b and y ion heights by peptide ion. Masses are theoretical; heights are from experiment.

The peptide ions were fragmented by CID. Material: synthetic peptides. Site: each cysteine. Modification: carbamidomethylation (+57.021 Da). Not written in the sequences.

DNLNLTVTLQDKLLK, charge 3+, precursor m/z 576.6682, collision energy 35
187.144=0.01 "y3(2+)";230.077=0.16 "b2";251.192=0.01 "y4(2+)";260.197=0.01 "y2";308.705=0.01 "y5(2+)"
343.161=0.05 "b3";372.734=0.01 "y6(2+)";429.276=0.02 "y7(2+)";457.204=0.02 "b4";479.800=0.06 "y8(2+)"
501.376=0.02 "y4";570.288=0.01 "b5";616.403=0.01 "y5";636.400=0.29 "y11(2+)";678.362=0.01 "b12(2+)"
693.422=0.90 "y12(2+)";734.904=0.01 "b13(2+)";744.461=0.02 "y6";749.964=1.00 "y13(2+)";770.404=0.01 "b7"
791.446=0.01 "b14(2+)";806.985=0.01 "y14(2+)";857.545=0.01 "y7";871.452=0.01 "b8";958.593=0.02 "y8"
984.536=0.01 "b9";1057.662=0.01 "y9";1112.595=0.01 "b10";1158.709=0.01 "y10";1227.622=0.01 "b11"
1468.801=0.01 "b13";1498.920=0.01 "y13"

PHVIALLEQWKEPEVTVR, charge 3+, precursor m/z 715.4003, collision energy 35
235.119=0.22 "b2";274.187=0.02 "y2";302.177=0.03 "y5(2+)";316.200=0.02 "b6(2+)";334.187=0.08 "b3"
372.742=0.05 "b7(2+)";375.235=0.06 "y3";415.224=0.06 "y7(2+)";437.263=0.10 "b8(2+)";447.271=0.07 "b4"
474.303=0.09 "y4";479.272=0.07 "y8(2+)";501.293=0.05 "b9(2+)";518.309=0.10 "b5";572.311=0.15 "y9(2+)"
594.332=0.28 "b10(2+)";603.346=0.11 "y5";631.393=0.09 "b6";636.341=0.14 "y10(2+)";658.380=0.33 "b11(2+)"
700.399=0.99 "y6";700.862=0.99 "y11(2+)";722.901=0.06 "b12(2+)";744.477=0.09 "b7";757.404=0.18 "y12(2+)"
771.427=0.08 "b13(2+)";813.946=0.26 "y13(2+)";829.441=0.26 "y7";849.465=0.37 "y14(2+)";873.519=0.15 "b8"
885.483=0.21 "b15(2+)";906.007=1.00 "y15(2+)";936.007=0.09 "b16(2+)";955.541=0.74 "y16(2+)";957.536=0.21 "y8"
985.541=0.17 "b17(2+)";1001.578=0.12 "b9";1024.070=0.12 "y17(2+)";1143.616=0.04 "y9";1187.657=0.09 "b10"
1271.674=0.02 "y10";1315.752=0.01 "b11";1400.717=0.02 "y11";1444.795=0.01 "b12"

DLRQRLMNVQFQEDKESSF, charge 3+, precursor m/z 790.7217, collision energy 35
229.118=0.01 "b2";253.118=0.02 "y2";257.143=0.01 "b4(2+)";299.148=0.01 "y5(2+)";335.193=0.01 "b5(2+)"
340.150=0.01 "y3";385.219=0.01 "b3";391.735=0.01 "b6(2+)";421.182=0.01 "y7(2+)";457.255=0.02 "b7(2+)"
469.193=0.01 "y4";485.212=0.01 "y8(2+)";513.278=0.02 "b4";514.277=0.05 "b8(2+)";563.811=0.08 "b9(2+)"
597.288=0.09 "y5";627.840=0.19 "b10(2+)";672.309=0.41 "y11(2+)";701.375=0.25 "b11(2+)";712.315=0.09 "y6"
765.404=0.32 "b12(2+)";782.463=0.03 "b6";794.851=0.01 "y13(2+)";829.925=0.69 "b13(2+)";841.357=0.02 "y7"
851.393=0.03 "y14(2+)";887.439=1.00 "b14(2+)";913.504=0.01 "b7";929.444=0.02 "y15(2+)";951.486=0.32 "b15(2+)"
969.416=0.03 "y8";993.473=0.04 "y16(2+)";1016.007=0.14 "b16(2+)";1027.547=0.02 "b8";1059.523=0.03 "b17(2+)"
1071.523=0.01 "y17(2+)";1103.039=0.02 "b18(2+)";1116.484=0.04 "y9";1126.615=0.01 "b9";1244.543=0.01 "y10"
1254.674=0.01 "b10";1343.611=0.01 "y11";1457.654=0.01 "y12";1529.801=0.01 "b12";1588.695=0.01 "y13"
1701.779=0.01 "y14"

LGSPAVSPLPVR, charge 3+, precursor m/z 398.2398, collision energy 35
171.113=0.45 "b2";175.119=0.04 "y1";186.124=0.19 "y3(2+)";242.666=0.02 "y4(2+)";258.145=0.11 "b3"
274.187=0.03 "y2";291.192=0.09 "y5(2+)";334.708=0.08 "y6(2+)";355.198=0.03 "b4";371.240=0.60 "y3"
384.242=0.08 "y7(2+)";419.761=0.01 "y8(2+)";426.235=0.04 "b5";468.287=0.13 "y9(2+)";484.324=0.14 "y4"
511.803=0.40 "y10(2+)";525.303=0.06 "b6";540.314=0.49 "y11(2+)";581.377=1.00 "y5";612.335=0.01 "b7"
668.409=0.01 "y6";709.388=0.01 "b8";767.477=0.01 "y7";822.472=0.01 "b9";838.515=0.01 "y8"

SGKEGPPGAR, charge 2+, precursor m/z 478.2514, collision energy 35
145.061=0.01 "b2";175.119=0.09 "y1";246.156=0.01 "y2";249.145=0.01 "y5(2+)";273.156=0.16 "b3"
277.656=0.01 "y6(2+)";278.640=0.01 "b6(2+)";303.178=0.04 "y3";327.166=0.01 "b7(2+)";342.177=0.06 "y7(2+)"
355.677=0.02 "b8(2+)";391.196=0.05 "b9(2+)";400.230=0.15 "y4";402.198=0.46 "b4";406.225=0.45 "y8(2+)"
434.735=0.20 "y9(2+)";459.220=0.52 "b5";497.283=0.45 "y5";554.305=1.00 "y6";556.273=0.07 "b6"
653.325=0.32 "b7";683.347=0.76 "y7";710.347=0.01 "b8";781.384=0.07 "b9";811.442=0.01 "y8"
868.464=0.01 "y9"

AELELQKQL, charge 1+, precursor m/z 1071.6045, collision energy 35
314.171=0.01 "b3";388.255=0.09 "y3";443.214=0.07 "b4";516.314=0.08 "y4";556.298=0.17 "b5"
629.398=0.11 "y5";684.356=0.32 "b6";758.441=0.03 "y6";812.451=0.19 "b7";871.525=0.18 "y7"
940.510=1.00 "b8";1000.567=0.01 "y8"

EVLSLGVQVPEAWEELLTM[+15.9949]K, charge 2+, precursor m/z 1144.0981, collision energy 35
342.202=0.01 "b3";395.196=0.02 "y3";429.234=0.01 "b4";508.280=0.02 "y4";542.318=0.01 "b5"
599.340=0.02 "b6";621.364=0.01 "y5";633.308=0.01 "y10(2+)";698.408=0.04 "b7";731.368=0.01 "y12(2+)"
750.407=0.02 "y6";795.398=0.03 "y13(2+)";826.467=0.05 "b8";844.932=0.01 "y14(2+)";873.443=0.01 "y15(2+)"
879.449=0.03 "y7";925.535=0.19 "b9";929.985=0.03 "y16(2+)";973.501=0.06 "y17(2+)";1022.588=0.01 "b10"
1030.043=0.02 "y18(2+)";1065.529=0.05 "y8";1136.566=0.01 "y9";1151.631=0.01 "b11";1222.668=0.01 "b12"
1265.608=0.01 "y10";1362.661=1.00 "y11";1408.747=0.01 "b13";1461.729=0.20 "y12";1537.790=0.01 "b14"
1589.788=0.17 "y13";1666.832=0.01 "b15";1688.856=0.03 "y14";1745.878=0.09 "y15";1779.916=0.01 "b16"
1858.962=0.01 "y16";1893.000=0.01 "b17";1945.994=0.01 "y17";1994.048=0.01 "b18"

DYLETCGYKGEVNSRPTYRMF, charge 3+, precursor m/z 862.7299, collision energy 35
279.098=0.06 "b2";297.127=0.01 "y2";359.173=0.01 "y5(2+)";392.182=0.04 "b3";407.699=0.01 "y6(2+)"
453.228=0.01 "y3";521.224=0.03 "b4";529.266=0.01 "y8(2+)";586.287=0.04 "y9(2+)";594.255=0.01 "b10(2+)"
616.291=0.01 "y4";622.272=0.02 "b5";635.822=0.17 "y10(2+)";700.343=0.04 "y11(2+)";708.311=0.01 "b12(2+)"
717.339=0.01 "y5";728.854=0.41 "y12(2+)";765.332=0.02 "b13(2+)";782.303=0.02 "b6";792.901=0.14 "y13(2+)"
808.849=0.04 "b14(2+)";814.392=0.25 "y6";839.324=0.01 "b7";874.433=0.11 "y14(2+)";886.899=0.04 "b15(2+)"
902.944=0.60 "y15(2+)";935.425=0.01 "b16(2+)";970.493=0.01 "y7";982.959=0.67 "y16(2+)";985.949=0.02 "b17(2+)"
1002.387=0.02 "b8";1033.483=1.00 "y17(2+)";1057.525=0.01 "y8";1067.481=0.01 "b18(2+)";1098.004=0.79 "y18(2+)"
1130.482=0.01 "b9";1154.546=0.26 "y19(2+)";1171.568=0.01 "y9";1187.504=0.01 "b10";1270.636=0.01 "y10"
1316.546=0.05 "b11";1399.679=0.01 "y11";1415.615=0.01 "b12";1456.700=0.01 "y12";1529.658=0.01 "b13"
1584.795=0.01 "y13";1616.690=0.01 "b14";1772.791=0.01 "b15"

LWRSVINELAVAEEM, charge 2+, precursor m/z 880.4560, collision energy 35
279.101=0.05 "y2";300.171=0.01 "b2";408.144=0.05 "y3";456.272=0.04 "b3";479.181=0.18 "y4"
543.304=0.02 "b4";556.317=0.01 "b9(2+)";578.249=0.12 "y5";591.835=0.08 "b10(2+)";641.369=0.09 "b11(2+)"
642.372=0.08 "b5";649.286=0.10 "y6";676.888=0.10 "b12(2+)";730.874=0.01 "y13(2+)";741.409=0.16 "b13(2+)"
755.456=0.16 "b6";762.370=0.05 "y7";805.930=0.31 "b14(2+)";823.914=0.04 "y14(2+)";869.499=0.05 "b7"
891.413=0.01 "y8";998.542=0.09 "b8";1005.456=0.07 "y9";1111.626=0.28 "b9";1118.540=0.04 "y10"
1182.663=0.37 "b10";1217.608=0.01 "y11";1281.731=1.00 "b11";1304.640=0.02 "y12";1352.769=0.25 "b12"
1460.741=0.02 "y13";1481.811=0.12 "b13";1610.854=0.01 "b14"

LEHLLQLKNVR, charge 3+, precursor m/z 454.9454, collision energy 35
175.119=0.01 "y1";243.134=0.08 "b2";258.666=0.01 "y4(2+)";274.187=0.01 "y2";303.684=0.01 "b5(2+)"
315.208=0.01 "y5(2+)";367.713=0.01 "b6(2+)";379.238=0.02 "y6(2+)";380.193=0.06 "b3";388.230=0.07 "y3"
424.255=0.01 "b7(2+)";435.780=0.14 "y7(2+)";488.303=0.01 "b8(2+)";492.322=0.27 "y8(2+)";493.277=0.04 "b4"
516.325=0.04 "y4";545.324=0.01 "b9(2+)";560.851=1.00 "y9(2+)";594.859=0.01 "b10(2+)";606.361=0.02 "b5"
625.372=0.17 "y10(2+)";629.409=0.03 "y5";734.420=0.02 "b6";757.468=0.01 "y6";847.504=0.01 "b7"
870.552=0.03 "y7";975.599=0.01 "b8";983.636=0.01 "y8"

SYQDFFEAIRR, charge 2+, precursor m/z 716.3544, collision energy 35
251.103=0.01 "b2";322.696=0.01 "y5(2+)";331.220=0.01 "y2";379.161=0.01 "b3";396.230=0.02 "y6(2+)"
444.304=0.01 "y3";469.764=1.00 "y7(2+)";494.188=0.03 "b4";515.341=0.12 "y4";527.277=0.05 "y8(2+)"
591.307=0.03 "y9(2+)";629.299=0.01 "b10(2+)";641.257=0.03 "b5";644.384=0.03 "y5";672.838=0.02 "y10(2+)"
788.325=0.02 "b6";791.452=0.03 "y6";917.368=0.02 "b7";938.521=0.04 "y7";988.405=0.01 "b8"
1053.548=0.02 "y8";1101.489=0.01 "b9";1181.606=0.01 "y9";1257.590=0.15 "b10";1344.670=0.01 "y10"